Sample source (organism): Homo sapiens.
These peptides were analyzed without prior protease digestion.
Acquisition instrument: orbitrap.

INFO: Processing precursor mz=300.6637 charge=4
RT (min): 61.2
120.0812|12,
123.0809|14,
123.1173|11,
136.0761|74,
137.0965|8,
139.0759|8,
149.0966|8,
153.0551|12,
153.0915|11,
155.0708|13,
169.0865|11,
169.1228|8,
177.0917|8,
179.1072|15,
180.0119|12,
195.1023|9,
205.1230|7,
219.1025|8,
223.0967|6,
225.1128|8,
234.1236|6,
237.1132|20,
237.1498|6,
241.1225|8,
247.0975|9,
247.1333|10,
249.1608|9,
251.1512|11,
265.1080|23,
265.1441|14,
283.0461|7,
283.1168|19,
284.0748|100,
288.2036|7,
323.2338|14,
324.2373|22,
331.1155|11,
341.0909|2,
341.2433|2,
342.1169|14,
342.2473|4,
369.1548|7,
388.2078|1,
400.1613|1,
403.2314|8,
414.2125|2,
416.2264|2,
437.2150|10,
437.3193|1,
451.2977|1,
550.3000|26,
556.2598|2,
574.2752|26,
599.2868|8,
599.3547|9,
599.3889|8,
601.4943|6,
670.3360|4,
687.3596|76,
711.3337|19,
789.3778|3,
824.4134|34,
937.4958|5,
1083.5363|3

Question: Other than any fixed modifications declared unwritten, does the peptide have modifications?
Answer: Negative.

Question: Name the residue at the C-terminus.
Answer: L/I = leucine or isoleucine.

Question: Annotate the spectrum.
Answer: 288.20 y2; 403.23 y3; 550.30 y4; 687.36 y5; 824.41 y6; 937.50 y7; 670.34 y5-NH3; 1083.54 y8-NH3; 388.21 int IHH; 400.16 int HFD; 414.21 int YIH; 556.26 int HFDR; 120.08 immonium F; 136.08 immonium Y

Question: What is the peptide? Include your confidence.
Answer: VYIHHFDRI (0.99)

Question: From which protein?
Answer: MOB kinase activator 3A (MOB3A, Q96BX8), residues 166 to 174.

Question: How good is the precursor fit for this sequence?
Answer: The error is +0.8 ppm relative to the theoretical m/z of 300.6635.